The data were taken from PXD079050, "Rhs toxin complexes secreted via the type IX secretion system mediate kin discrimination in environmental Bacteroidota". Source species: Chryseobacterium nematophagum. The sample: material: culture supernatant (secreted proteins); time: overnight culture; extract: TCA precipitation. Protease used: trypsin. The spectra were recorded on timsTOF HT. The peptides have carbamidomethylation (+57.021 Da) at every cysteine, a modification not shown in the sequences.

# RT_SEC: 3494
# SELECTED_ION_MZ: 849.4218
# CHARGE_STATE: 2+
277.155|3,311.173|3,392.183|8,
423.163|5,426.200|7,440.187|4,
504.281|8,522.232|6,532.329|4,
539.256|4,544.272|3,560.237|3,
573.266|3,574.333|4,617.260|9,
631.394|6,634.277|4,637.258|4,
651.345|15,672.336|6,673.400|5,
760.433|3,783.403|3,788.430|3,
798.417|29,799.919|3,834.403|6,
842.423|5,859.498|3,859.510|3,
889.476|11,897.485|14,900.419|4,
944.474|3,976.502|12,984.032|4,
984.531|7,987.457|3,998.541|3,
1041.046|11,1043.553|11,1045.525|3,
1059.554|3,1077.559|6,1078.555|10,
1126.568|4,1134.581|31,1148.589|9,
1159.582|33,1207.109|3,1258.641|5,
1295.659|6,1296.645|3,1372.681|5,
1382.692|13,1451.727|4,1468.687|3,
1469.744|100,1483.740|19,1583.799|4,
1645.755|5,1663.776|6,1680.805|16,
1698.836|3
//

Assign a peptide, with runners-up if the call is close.
NNPNVDFVFFSLER
Confidence in the match: firm, 99%
Could also be: none close

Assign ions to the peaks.
311.17  int(PNV)
423.16  b4-NH3
426.20  int(PNVD)
440.19  b4
504.28  y4
522.23  b5-NH3
539.26  b5
573.27  int(PNVDF)
637.26  b6-NH3
651.35  y5
672.34  int(PNVDFV)
783.40  y13-H2O++
798.42  y6
897.49  y7
900.42  b8
1159.58  y9
1258.64  y10
1372.68  y11
1451.73  y12-H2O
1469.74  y12
1583.80  y13
Probable second peptide in the scan: IYDANGLSLLTSFATSTDVAEAKR/3 at m/z 848.44, with b2 277.16, b3 392.18, y5 574.33, y6 673.40, y7 788.43, b8 834.40, y8 889.48, y9 976.50, y10 1077.56, y11 1148.59, y12 1295.66, y13 1382.69, y14 1483.74